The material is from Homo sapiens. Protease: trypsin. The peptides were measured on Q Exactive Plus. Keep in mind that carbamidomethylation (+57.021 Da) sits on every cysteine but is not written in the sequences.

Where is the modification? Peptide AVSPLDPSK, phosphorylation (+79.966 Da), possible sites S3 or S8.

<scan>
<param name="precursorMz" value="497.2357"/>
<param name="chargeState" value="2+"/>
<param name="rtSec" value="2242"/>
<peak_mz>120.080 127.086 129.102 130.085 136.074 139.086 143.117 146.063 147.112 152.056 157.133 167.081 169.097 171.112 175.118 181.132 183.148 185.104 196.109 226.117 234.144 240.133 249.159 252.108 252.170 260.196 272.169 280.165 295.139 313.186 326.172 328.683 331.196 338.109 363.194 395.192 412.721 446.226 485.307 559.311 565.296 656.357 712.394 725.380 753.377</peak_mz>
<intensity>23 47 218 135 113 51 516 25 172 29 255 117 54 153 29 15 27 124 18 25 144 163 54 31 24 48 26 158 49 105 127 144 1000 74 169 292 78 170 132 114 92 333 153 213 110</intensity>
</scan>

y3 at 331.196, y4 at 446.226 and y6 at 656.357 can be matched with the modification on S3, but not with it on S8. The site of modification is S3; the peptide is AVS[Phospho]PLDPSK.

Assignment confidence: 0.99
Ions assigned:
129.102 y1-18
130.085 y1-17
143.117 a2
147.112 y1
171.112 b2
234.144 y2
240.133 b3-98
313.186 y3-18
326.172 internal-PLD
328.683 y6^2
331.196 y3
338.109 b3
363.194 y7-98^2
446.226 y4
559.311 y5
565.296 b6-98
656.357 y6
725.380 y7-98